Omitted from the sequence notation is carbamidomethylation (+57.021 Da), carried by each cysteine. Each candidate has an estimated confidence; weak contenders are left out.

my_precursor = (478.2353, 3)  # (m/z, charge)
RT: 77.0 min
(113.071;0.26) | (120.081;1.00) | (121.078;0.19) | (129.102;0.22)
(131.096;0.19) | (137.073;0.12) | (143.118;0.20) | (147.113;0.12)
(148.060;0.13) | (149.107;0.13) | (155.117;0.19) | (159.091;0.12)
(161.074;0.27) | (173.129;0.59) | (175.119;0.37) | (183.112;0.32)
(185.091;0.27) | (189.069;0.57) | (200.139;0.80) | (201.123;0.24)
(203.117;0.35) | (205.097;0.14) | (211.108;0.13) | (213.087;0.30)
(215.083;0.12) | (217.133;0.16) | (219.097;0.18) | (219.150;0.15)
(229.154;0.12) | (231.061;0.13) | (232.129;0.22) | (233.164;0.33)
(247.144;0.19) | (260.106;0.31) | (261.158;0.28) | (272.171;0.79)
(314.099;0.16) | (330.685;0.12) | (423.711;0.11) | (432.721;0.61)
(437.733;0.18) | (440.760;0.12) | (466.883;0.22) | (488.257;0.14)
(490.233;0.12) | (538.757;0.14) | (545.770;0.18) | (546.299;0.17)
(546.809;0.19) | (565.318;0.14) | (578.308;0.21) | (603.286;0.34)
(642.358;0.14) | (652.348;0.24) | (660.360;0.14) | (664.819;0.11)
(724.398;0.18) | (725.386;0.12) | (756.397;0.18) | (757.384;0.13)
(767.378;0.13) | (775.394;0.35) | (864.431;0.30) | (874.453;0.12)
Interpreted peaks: 175.12: y1, 200.14: a2, 211.11: b2-NH3, 330.69: y5(2+), 437.73: y7(2+), 488.26: y8(2+), 545.77: y9(2+), 603.29: y10(2+), 642.36: y5-H2O, 660.36: y5, 757.38: y6-H2O, 775.39: y6, 874.45: y7
Proposed peptide: NLDDTVDDEKIR (confidence 0.70) / NLDDTVDDEKLR (confidence 0.25)
The I/L forms fit the peaks equally well.

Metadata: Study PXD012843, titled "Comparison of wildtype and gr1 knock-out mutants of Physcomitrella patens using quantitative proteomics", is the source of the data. Material from Physcomitrium patens was analysed. Sample details: material: protonema; treatment: low light; mixed genotypes: wild type background (plastid roGFP2 sensor line) and gr1 knockout. Proteins were subjected to digestion with trypsin. Instrument: Q Exactive; fragmentation: HCD.